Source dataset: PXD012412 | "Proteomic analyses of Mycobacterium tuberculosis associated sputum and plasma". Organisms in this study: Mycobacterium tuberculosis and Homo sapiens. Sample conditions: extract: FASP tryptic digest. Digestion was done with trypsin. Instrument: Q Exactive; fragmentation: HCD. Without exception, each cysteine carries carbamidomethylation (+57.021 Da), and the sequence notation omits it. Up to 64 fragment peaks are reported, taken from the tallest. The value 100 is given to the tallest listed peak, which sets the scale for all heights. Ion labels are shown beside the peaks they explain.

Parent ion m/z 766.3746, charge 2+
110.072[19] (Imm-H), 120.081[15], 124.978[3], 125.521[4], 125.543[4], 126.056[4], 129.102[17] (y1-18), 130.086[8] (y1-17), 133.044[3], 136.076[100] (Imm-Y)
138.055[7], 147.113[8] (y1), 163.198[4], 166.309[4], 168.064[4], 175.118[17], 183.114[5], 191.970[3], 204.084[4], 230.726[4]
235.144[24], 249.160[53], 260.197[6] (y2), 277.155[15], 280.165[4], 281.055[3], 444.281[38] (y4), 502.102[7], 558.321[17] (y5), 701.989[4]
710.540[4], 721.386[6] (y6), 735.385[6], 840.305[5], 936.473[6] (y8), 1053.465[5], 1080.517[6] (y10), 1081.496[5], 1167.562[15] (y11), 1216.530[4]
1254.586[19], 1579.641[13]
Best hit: INHSGSTNYNPSLK (90%)
Modifications: none
Calculated mass: 1530.7427 Da
Error: -5.2 ppm
Matched intensity: 49%
Cleavages seen: 8 of 13
Source protein: Immunoglobulin heavy variable 4-34 (IGHV4-34, P06331)
Protein positions: 77-90
Measured neutral mass: 1530.735 Da